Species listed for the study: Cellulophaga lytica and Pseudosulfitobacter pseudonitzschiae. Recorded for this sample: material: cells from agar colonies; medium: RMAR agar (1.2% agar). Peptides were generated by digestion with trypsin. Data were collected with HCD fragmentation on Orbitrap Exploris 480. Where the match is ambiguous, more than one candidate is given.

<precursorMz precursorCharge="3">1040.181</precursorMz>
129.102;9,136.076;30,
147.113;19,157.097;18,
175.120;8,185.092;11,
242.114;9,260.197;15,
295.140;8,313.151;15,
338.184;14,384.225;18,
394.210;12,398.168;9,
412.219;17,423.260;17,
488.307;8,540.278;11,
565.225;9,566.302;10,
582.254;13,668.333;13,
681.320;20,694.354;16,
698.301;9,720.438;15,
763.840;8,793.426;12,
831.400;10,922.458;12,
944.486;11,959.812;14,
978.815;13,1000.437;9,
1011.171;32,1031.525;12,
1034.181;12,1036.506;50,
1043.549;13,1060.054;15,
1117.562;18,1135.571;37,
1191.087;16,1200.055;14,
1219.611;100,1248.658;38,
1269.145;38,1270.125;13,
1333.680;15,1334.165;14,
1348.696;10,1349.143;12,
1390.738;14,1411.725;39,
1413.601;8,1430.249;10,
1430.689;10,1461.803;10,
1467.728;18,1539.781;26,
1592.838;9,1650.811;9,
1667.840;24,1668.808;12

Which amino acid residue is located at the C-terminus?
Lysine, written K.

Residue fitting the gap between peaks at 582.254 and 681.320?
With a residue mass of 99.068, valine (V) matches the gap of 99.066.

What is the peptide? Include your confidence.
  SPGPNEVGFDYSYIMAATQDRVPTVYIK, probability 0.99

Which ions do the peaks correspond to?
y21++ at 1219.611, y22++ at 1269.145, y27+++ at 1011.171, Y immonium at 136.076, b7 at 681.320, y1 at 147.113, y19++ at 1117.562, a2 at 157.097, y26++ at 1467.728, y3 at 423.260, y20++ at 1191.087, y18++ at 1060.054, y2 at 260.197, y6 at 720.438, y23++ at 1333.680, y25+++ at 959.812, b22++ at 1200.055, y26+++ at 978.815, b6 at 582.254, parent-H2O+++ at 1034.181, b2 at 185.092, y25-NH3++ at 1430.689, y13 at 1461.803, int GPNE at 398.168, y14 at 1592.838, b3 at 242.114, b10 at 1000.437, b6-NH3 at 565.225, y1-H2O at 129.102, b13 at 1413.601, y8++ at 488.307